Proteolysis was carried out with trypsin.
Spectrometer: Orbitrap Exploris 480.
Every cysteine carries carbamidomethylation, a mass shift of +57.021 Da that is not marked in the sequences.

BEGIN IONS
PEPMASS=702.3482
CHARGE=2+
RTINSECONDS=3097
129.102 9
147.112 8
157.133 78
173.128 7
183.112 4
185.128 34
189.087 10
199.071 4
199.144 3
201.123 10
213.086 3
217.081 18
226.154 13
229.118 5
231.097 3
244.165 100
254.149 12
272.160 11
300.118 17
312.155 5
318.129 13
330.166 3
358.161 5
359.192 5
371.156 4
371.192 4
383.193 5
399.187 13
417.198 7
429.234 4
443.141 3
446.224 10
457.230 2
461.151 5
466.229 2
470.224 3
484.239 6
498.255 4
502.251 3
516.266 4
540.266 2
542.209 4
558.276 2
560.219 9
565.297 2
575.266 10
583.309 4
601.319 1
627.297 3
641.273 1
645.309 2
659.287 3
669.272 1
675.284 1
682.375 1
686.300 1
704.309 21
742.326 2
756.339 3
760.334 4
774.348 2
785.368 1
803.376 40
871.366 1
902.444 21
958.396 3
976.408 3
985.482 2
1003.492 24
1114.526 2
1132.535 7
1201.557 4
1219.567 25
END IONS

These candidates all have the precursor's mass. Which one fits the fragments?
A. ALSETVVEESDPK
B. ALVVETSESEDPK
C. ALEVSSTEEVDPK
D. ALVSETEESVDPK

A. Counting the matched b and y ions gives 15 for A, 7 for B, 5 for C and 7 for D.

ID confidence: very high
Interpreted peaks:
| m/z | ion |
|---|---|
| 244.165 | y2 |
| 157.133 | a2 |
| 803.376 | y7 |
| 185.128 | b2 |
| 1219.567 | y11 |
| 1003.492 | y9 |
| 902.444 | y8 |
| 704.309 | y6 |
| 217.081 | internal-SE |
| 300.118 | internal-SDP |
| 318.129 | internal-SET |
| 226.154 | y2-H2O |
| 254.149 | b3-H2O |
| 272.160 | b3 |
| 201.123 | internal-LS |
| 575.266 | y5 |
| 189.087 | internal-SE-CO |
| 446.224 | y4 |
| 129.102 | y1-H2O |
| 147.112 | y1 |
| 1132.535 | y10 |
| 173.128 | internal-LS-CO |
| 417.198 | internal-SETV |
| 484.239 | b5-H2O |
| 312.155 | internal-LSE-H2O |
| 383.193 | b4-H2O |
| 229.118 | internal-VE |
| 461.151 | internal-EESD |
| 358.161 | internal-VEE |
| 359.192 | y3 |
| 199.071 | internal-SE-H2O |
| 583.309 | b6-H2O |
| 183.112 | internal-LS-H2O |
| 429.234 | internal-ETVV |
| 1201.557 | y11-H2O |
| 213.086 | internal-DP |
| 330.166 | internal-LSE |
| 502.251 | b5 |
| 199.144 | internal-VV |
| 231.097 | internal-ET |
| 457.230 | internal-VVEE |
| 985.482 | y9-H2O |
| 1114.526 | y10-H2O |
| 686.300 | y6-H2O |
| 785.368 | y7-H2O |
| 682.375 | b7-H2O |
| 601.319 | b6 |